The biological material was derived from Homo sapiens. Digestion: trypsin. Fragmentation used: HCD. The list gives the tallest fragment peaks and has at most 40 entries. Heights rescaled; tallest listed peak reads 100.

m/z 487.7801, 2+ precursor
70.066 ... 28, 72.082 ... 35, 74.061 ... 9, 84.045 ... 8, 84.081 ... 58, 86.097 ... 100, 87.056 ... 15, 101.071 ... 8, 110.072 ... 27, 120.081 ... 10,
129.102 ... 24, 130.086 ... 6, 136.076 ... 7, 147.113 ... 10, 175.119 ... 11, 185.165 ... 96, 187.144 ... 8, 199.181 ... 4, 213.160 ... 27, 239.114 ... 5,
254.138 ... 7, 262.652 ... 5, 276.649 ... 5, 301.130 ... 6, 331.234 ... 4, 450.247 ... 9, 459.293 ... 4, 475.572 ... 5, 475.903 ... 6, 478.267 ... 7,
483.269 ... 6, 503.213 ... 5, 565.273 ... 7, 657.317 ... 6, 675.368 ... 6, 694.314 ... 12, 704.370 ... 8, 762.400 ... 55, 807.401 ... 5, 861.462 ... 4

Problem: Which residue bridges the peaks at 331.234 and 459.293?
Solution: Taking the difference yields 128.059, in agreement with glutamine (Q), residue mass 128.059.

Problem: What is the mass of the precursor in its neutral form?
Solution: The value is 973.546 Da, the product of (m/z − 1.00728) and 2.

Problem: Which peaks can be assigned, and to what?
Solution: 147.113 is y1, 331.234 is y3, 459.293 is y4, 675.368 is y6, 762.400 is y7, 861.462 is y8, 213.160 is b2, 129.102 is y1-H2O, 130.086 is y1-NH3, 185.165 is a2, 72.082 is immonium V, 84.045 is immonium E-H2O, 84.081 is immonium K-NH3, 86.097 is immonium L/I, 101.071 is immonium Q

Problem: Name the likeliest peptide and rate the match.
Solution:
1. LVSSEQALK: confident

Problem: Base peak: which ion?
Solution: m/z 86.097 = immonium L/I; the immonium ion of leucine or isoleucine.

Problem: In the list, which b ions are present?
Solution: b2.